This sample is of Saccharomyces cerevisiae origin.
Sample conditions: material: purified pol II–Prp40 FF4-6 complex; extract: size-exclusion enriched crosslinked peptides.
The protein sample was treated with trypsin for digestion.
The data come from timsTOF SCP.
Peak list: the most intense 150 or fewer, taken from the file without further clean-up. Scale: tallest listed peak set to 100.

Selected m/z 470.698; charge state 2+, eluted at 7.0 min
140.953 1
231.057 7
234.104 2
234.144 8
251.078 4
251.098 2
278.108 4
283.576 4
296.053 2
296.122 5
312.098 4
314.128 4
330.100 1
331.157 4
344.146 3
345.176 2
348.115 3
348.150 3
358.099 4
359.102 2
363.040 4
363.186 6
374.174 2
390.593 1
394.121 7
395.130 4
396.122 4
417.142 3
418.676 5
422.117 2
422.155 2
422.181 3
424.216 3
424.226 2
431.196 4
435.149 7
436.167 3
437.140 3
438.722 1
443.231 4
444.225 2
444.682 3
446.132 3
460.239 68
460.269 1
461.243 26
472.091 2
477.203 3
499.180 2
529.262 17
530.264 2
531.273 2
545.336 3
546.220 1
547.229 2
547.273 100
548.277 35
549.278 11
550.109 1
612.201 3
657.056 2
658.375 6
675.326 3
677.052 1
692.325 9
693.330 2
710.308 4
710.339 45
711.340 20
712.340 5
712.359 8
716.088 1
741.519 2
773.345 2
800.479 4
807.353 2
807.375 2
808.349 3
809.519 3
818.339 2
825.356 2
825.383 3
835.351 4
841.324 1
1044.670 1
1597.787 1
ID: DDYSPESK
Confidence in the match: high
Alternative assignments: nothing close
PTMs: none | Molecular formula: C39H57N9O18 | Explained intensity: 68% | Bond coverage: 6 of 7 | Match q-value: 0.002 | Protein match: DNA-directed RNA polymerase II subunit RPB1 (RPO21, P04050) | Location: 790-797 | Order not fixed by the main ion series: S7-K8
Peak assignments:
231.057 b2
234.144 y2
345.176 y3-18
363.186 y3
394.121 b3
460.239 y4
461.243 y4 isotope
529.262 y5-18
530.264 y5-18 isotope
547.273 y5
548.277 y5 isotope
549.278 y5 2nd isotope
692.325 y6-18
693.330 y6-18 isotope
710.339 y6
711.340 y6 isotope
712.340 y6 2nd isotope
807.353 y7-18
825.356 y7